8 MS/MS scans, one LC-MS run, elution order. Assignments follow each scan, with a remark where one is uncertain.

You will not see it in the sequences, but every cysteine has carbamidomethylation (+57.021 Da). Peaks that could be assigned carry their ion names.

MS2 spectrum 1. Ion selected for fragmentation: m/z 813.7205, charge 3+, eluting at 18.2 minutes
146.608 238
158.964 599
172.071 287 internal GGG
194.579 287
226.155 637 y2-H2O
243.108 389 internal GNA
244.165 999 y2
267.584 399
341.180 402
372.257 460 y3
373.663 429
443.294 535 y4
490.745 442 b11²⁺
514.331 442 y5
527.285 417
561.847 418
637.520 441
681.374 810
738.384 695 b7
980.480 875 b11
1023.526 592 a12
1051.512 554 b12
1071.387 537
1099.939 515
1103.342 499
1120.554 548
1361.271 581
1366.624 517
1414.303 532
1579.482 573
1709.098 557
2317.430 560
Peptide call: AERPVQGAGGGASGNADGDEEAAKPK
Est. probability: 0.90
Theoretical neutral mass: 2438.1422 Da
Share of listed intensity explained: 41%
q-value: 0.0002
Measured neutral mass: 2438.140 Da

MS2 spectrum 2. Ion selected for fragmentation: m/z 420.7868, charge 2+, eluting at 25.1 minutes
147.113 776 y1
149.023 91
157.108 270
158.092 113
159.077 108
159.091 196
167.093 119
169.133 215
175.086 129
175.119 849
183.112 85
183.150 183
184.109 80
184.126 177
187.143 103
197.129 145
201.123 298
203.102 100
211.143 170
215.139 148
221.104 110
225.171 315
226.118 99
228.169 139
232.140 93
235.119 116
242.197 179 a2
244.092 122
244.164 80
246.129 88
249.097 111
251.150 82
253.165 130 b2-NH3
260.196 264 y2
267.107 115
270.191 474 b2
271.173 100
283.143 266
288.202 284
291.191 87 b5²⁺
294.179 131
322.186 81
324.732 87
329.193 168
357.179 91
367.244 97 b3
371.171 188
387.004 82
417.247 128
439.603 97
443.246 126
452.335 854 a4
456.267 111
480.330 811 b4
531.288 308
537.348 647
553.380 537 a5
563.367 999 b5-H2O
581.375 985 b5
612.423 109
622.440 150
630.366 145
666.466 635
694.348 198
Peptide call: RLPITIK
Est. probability: 0.90
Theoretical neutral mass: 839.5593 Da
Share of listed intensity explained: 40%
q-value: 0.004
Measured neutral mass: 839.559 Da

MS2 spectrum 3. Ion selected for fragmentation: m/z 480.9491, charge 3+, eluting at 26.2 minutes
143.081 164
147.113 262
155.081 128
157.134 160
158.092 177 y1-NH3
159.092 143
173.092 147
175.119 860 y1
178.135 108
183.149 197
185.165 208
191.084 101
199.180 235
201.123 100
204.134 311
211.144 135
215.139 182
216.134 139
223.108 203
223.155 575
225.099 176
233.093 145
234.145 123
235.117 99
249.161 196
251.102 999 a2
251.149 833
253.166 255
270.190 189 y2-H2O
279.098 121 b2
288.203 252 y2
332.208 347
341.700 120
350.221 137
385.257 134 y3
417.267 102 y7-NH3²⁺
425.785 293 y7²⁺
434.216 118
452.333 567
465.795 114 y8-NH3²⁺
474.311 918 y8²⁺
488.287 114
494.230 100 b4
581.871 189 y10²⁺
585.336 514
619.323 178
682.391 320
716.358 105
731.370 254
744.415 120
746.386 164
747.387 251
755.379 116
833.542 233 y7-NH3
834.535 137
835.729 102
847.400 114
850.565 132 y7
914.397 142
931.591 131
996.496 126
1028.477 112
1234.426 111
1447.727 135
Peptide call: DYSKPPLVRPLR
Est. probability: 0.99
Theoretical neutral mass: 1439.8249 Da
Share of listed intensity explained: 33%
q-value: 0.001
Measured neutral mass: 1439.825 Da

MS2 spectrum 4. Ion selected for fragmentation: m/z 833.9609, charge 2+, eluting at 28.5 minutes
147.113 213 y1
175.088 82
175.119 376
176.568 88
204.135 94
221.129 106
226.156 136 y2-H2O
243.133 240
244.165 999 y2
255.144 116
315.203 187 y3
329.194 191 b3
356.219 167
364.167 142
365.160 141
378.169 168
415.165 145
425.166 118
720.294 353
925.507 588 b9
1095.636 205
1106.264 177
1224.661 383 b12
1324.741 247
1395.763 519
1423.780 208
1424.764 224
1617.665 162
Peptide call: TARPIIASDLGEQAPK
Est. probability: 0.90
Theoretical neutral mass: 1665.9050 Da
Share of listed intensity explained: 40%
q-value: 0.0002
Measured neutral mass: 1665.907 Da

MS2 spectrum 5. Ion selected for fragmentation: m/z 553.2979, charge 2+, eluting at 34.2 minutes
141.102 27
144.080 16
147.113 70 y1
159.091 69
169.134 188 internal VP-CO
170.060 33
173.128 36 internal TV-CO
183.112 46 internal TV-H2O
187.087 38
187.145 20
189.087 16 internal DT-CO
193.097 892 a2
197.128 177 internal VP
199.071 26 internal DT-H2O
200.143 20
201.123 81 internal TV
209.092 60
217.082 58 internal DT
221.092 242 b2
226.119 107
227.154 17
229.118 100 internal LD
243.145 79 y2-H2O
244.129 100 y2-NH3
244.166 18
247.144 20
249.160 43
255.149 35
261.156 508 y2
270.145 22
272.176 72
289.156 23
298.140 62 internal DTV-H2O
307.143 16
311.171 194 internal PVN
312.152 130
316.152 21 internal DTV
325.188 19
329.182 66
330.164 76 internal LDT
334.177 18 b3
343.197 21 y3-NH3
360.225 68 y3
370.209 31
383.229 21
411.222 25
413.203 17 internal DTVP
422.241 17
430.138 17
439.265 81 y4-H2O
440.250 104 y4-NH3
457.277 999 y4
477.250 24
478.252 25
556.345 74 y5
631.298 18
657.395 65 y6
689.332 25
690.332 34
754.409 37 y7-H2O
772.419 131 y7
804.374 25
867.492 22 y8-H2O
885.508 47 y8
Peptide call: GYLDTVPVNK
Est. probability: 0.99
Theoretical neutral mass: 1104.5815 Da
Share of listed intensity explained: 80%
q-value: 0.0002
Measured neutral mass: 1104.581 Da

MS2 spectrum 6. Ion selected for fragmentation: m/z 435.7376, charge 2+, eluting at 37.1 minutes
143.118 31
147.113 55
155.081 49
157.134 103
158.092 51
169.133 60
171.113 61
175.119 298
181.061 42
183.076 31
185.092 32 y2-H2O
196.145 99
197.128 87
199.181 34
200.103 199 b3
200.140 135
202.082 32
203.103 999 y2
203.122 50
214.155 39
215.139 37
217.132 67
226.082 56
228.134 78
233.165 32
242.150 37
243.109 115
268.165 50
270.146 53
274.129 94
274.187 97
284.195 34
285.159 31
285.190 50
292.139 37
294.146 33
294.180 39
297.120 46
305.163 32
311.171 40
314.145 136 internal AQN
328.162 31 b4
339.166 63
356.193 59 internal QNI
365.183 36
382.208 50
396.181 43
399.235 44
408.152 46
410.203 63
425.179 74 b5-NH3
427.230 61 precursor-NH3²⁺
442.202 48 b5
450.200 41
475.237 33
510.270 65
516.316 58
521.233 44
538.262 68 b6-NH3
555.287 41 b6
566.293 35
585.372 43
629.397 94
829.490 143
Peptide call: GAAQNIIPS
Est. probability: 0.98
Theoretical neutral mass: 869.4607 Da
Share of listed intensity explained: 35%
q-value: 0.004
Measured neutral mass: 869.461 Da

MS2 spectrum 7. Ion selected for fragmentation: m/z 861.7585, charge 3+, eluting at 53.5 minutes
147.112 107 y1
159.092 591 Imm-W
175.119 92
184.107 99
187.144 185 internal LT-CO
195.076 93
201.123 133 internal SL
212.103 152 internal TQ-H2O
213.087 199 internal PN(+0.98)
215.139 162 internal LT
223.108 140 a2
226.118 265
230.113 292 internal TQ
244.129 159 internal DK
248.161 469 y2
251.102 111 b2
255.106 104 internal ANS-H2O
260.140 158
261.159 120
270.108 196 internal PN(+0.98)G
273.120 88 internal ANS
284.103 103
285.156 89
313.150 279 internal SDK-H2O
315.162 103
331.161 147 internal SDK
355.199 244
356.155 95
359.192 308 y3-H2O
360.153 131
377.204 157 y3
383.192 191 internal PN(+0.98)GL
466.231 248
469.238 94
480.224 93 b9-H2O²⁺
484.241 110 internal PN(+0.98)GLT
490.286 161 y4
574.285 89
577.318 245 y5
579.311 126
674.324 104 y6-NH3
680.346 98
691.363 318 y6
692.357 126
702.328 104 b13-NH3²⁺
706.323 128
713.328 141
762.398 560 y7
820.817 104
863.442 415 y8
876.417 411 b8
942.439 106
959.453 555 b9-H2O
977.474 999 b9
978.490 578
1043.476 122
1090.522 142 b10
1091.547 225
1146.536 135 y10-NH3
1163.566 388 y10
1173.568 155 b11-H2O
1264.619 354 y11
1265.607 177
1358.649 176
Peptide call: YSDKPN(+0.98)GLTLTQTWNTANSLETK
Est. probability: 0.90
Theoretical neutral mass: 2582.2500 Da
Share of listed intensity explained: 70%
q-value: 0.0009
Measured neutral mass: 2582.254 Da

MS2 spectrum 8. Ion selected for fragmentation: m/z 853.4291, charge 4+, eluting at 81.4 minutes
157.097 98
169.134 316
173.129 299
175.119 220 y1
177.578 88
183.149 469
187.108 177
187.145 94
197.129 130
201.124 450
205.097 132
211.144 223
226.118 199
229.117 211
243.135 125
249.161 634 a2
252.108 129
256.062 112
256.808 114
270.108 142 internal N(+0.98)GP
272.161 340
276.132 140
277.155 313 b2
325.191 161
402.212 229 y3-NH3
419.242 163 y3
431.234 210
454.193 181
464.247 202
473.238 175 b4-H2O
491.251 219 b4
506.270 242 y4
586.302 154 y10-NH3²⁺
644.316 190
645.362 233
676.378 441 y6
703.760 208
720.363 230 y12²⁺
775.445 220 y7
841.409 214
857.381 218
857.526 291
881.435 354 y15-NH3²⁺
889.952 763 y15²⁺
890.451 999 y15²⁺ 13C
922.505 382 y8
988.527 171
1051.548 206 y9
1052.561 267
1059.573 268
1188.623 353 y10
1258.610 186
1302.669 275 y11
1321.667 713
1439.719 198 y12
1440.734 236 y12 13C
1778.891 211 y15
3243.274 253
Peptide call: YLVDVGFGSN(+0.98)GPLNPVPLEHNHEFVGISPFR selected as M+2
Est. probability: 0.75
Lower-ranked matches: YLVDVGFGSNGPLN(+0.98)PVPLEHNHEFVGISPFR selected as M+2 (0.15)
Measured neutral mass: 3409.687 Da (M+2 peak)

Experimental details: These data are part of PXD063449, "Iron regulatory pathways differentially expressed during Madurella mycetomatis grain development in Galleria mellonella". Derived from Madurella mycetomatis. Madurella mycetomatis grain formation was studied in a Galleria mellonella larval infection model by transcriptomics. Mycelia grown 7 days in iron-deplete medium, ground in liquid nitrogen, SDS lysis, FASP tryptic digest; 250 ng peptides on Dionex RSLCnano with Q Exactive, 2 h 13 min gradient, Top15 DDA; Proteome Discoverer search. Experimental condition: strain: MM55; material: mycelia; treatment: iron limitation; time: 7 days; medium: iron-deplete yeast nitrogen base with glucose and glutamine, pH 6.5; extract: SDS lysate, FASP tryptic digest. The proteins were cleaved with trypsin. The instrument in this experiment was Q Exactive; ions were fragmented by HCD.